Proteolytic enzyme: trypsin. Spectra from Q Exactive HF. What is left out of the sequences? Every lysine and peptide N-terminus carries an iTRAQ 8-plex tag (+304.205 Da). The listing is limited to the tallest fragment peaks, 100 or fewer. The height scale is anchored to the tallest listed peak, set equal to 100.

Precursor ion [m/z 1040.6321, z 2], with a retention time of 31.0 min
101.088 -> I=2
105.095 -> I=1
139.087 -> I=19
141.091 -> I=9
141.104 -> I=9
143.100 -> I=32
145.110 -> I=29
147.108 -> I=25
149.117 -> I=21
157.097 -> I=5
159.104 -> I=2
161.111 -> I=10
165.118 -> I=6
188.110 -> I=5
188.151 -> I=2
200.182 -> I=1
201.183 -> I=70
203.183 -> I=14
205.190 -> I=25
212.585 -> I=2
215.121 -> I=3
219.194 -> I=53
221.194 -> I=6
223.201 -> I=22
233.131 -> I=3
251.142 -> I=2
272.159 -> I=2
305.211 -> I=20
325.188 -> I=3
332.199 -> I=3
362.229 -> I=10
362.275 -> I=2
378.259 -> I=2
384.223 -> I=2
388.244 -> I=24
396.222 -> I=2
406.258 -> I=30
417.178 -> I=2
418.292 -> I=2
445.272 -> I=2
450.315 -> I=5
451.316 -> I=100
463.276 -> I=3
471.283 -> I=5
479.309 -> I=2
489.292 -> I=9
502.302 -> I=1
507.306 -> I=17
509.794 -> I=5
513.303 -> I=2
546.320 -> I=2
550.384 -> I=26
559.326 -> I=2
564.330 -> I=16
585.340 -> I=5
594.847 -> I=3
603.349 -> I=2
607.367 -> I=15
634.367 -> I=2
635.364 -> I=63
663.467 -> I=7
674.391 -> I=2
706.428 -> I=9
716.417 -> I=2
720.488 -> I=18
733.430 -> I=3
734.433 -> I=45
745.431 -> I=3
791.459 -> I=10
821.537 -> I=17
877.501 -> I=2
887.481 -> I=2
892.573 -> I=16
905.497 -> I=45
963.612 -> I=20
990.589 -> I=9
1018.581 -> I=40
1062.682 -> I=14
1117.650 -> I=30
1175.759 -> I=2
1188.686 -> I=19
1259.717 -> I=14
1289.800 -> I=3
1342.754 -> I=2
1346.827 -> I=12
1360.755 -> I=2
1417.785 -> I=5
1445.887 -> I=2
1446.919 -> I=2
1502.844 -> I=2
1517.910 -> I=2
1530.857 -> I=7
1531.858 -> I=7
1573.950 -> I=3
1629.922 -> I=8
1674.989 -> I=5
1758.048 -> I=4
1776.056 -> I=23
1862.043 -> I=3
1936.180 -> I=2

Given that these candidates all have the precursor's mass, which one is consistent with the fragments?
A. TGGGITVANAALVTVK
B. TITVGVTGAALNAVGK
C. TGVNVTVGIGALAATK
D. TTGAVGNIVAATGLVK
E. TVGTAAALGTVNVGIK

D; TTGAVGNIVAATGLVK. The b and y ion matches total 9 for A, 4 for B, 5 for C, 29 for D and 8 for E.

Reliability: very high
Annotation:
  157.097 int. VG
  272.159 int. TGL
  305.211 cleaved tag
  378.259 a1+
  384.223 int. VGNI
  406.258 b1+
  451.316 y1+
  479.309 a2+
  489.292 b2-H2O+
  507.306 b2+
  546.320 b3-H2O+
  550.384 y2+
  564.330 b3+
  607.367 a4+
  635.364 b4+
  663.467 y3+
  716.417 b5-H2O+
  720.488 y4+
  734.433 b5+
  791.459 b6+
  821.537 y5+
  877.501 a7+
  887.481 b7-H2O+
  892.573 y6+
  905.497 b7+
  963.612 y7+
  990.589 a8+
  1018.581 b8+
  1062.682 y8+
  1117.650 b9+
  1175.759 y9+
  1188.686 b10+
  1259.717 b11+
  1289.800 y10+
  1342.754 b12-H2O+
  1346.827 y11+
  1360.755 b12+
  1417.785 b13+
  1445.887 y12+
  1530.857 b14+
  1531.858 b14+ isotope
  1573.950 y14+
  1629.922 b15+
  1674.989 y15+